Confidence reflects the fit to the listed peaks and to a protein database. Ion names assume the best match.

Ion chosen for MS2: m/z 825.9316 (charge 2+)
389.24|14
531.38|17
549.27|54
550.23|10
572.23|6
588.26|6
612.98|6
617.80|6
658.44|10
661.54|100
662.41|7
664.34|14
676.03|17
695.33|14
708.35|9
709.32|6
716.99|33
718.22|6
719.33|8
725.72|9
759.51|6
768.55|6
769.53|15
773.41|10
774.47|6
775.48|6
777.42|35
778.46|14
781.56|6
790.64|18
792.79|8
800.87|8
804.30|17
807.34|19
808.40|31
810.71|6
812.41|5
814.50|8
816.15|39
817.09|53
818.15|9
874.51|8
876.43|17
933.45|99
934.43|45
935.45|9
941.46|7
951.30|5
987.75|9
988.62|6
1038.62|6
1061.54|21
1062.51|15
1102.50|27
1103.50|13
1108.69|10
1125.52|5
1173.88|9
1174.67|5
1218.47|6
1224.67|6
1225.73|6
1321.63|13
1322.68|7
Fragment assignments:
549.27 → y4+
664.34 → y5+ +D
777.42 → y6+ +I
876.43 → y7+ +V
933.45 → y8+ +G
1061.54 → y9+ +K
531.38 → y9++
1224.67 → y10+ +Y
612.98 → y10++
1321.63 → y11+ +P
661.54 → y11++
769.53 → y13++ +SE
874.51 → b8+
1102.50 → b10+ +ID
716.99 → y12-H2O++
572.23 → b5-H2O+
817.09 → precursor-H2O++
550.23 → y4+ isotope
778.46 → y6+ isotope
934.43 → y8+ isotope
1062.51 → y9+ isotope
1103.50 → b10+ isotope
1322.68 → y11+ isotope
Leading candidate: LSEPYKGVIDC(pam)TVR (confidence 70%)
Observed mass: 1649.849 Da

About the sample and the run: The sample originates from Magallana gigas. Experimental condition: material: gill mitochondria; extract: phosphoprotein-enriched mitochondrial proteins. The protein sample was treated with trypsin for digestion. Method used for fragmentation: CID. Fragments were measured at unit resolution, so match them within 0.5 m/z.